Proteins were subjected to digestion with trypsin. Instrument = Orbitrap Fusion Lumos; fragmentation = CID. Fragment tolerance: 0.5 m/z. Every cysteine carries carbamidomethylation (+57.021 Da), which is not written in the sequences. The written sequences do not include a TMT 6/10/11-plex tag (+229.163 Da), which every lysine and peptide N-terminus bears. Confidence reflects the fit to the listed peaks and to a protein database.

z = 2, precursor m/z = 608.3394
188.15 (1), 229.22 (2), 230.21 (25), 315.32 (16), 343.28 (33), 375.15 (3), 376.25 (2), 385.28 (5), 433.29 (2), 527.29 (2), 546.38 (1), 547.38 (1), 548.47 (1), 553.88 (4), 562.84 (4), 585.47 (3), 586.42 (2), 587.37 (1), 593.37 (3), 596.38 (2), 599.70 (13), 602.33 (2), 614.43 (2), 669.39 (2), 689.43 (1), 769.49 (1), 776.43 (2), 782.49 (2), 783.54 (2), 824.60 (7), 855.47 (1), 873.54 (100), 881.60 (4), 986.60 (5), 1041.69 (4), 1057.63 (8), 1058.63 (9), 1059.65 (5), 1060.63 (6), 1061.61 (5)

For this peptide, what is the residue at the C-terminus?
It is arginine (R).

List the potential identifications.
LPSSPLGCR
ID confidence: secure, 99%

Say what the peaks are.
a1 = 315.32, b1 = 343.28, y3-NH3 = 375.15, b3 = 527.29, y5-NH3 = 585.47, b4-H2O = 596.38, parent-H2O 2+ = 599.70, y5 = 602.33, b4 = 614.43, b6 = 824.60, y8-H2O = 855.47, y8 = 873.54, b7 = 881.60, b8 = 1041.69